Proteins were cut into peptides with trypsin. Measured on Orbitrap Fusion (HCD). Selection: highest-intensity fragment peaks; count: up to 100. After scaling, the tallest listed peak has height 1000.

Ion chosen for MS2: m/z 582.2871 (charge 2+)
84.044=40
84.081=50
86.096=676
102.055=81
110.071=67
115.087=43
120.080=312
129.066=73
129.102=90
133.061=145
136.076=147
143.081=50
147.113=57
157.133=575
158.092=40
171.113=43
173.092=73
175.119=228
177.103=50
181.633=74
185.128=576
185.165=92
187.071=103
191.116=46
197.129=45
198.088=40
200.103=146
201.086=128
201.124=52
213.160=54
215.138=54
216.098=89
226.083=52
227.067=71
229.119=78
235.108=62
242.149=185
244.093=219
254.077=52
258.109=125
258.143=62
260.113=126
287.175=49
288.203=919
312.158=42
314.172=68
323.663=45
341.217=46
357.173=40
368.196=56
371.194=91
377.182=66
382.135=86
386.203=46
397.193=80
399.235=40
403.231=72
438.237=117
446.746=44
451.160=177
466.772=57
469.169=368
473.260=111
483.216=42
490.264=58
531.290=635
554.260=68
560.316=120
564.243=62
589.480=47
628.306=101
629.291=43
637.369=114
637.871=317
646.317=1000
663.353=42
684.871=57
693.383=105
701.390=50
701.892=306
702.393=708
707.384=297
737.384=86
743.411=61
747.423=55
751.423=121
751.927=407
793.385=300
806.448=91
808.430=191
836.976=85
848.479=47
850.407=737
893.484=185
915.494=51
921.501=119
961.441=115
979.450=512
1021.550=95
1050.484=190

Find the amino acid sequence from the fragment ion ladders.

Since the precursor at m/z 582.2871 has charge 2+, its neutral mass is 1162.560 Da.

Here is the y series, read from the C-terminus and starting from water plus a proton (19.018):
y1 175.119: +156.101 = R
y2 288.203: +113.084 = L/I
y3 403.231: +115.028 = D
y? 531.290: +128.059 = a gap that could be Q, or A + G
y? 646.317: +115.027 = tentatively D
y? 793.385: +147.068 = F
y? 850.407: +57.022 = G
y? 979.450: +129.043 = E
y? 1050.484: +71.034 = A
Whole peptide (MH+) minus the last y ion: 113.08 = L/I

b series | from N-terminus | start H+ (1.007):
b2 185.128: +184.121 = a gap that could be A + L/I
b3 314.172: +129.044 = E
b4 371.194: +57.022 = G

Putting the steps together: LAEGF<115.027><128.059>DLR. This is not a full sequence. Read L as L or I.

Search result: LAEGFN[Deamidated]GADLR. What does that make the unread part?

N[Deamidated] weighs 115.027, for the gap of 115.027.
GA weighs 128.059, for the gap of 128.059.
The peptide's calculated mass is 1162.562 Da.

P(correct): 0.99
Assignments: 646.317 -> y6, 288.203 -> y2, 850.407 -> y8, 86.096 -> imm(L/I), 531.290 -> y5, 185.128 -> b2, 157.133 -> a2, 979.450 -> y9, 120.080 -> imm(F), 793.385 -> y7, 175.119 -> y1, 244.093 -> int(N[Deamidated]GA), 1050.484 -> y10, 201.086 -> int(AE), 258.109 -> int(AEG), 961.441 -> y9-H2O, 187.071 -> int(EG), 628.306 -> y6-H2O, 371.194 -> b4, 102.055 -> imm(E), 397.193 -> y7 2+, 229.119 -> int(DL), 129.066 -> int(GA), 173.092 -> int(AE-CO), 403.231 -> y3, 314.172 -> b3, 201.124 -> int(DL-CO), 386.203 -> y3-NH3, 323.663 -> y6 2+, 629.291 -> y6-NH3, 84.044 -> imm(E-H2O), 158.092 -> y1-NH3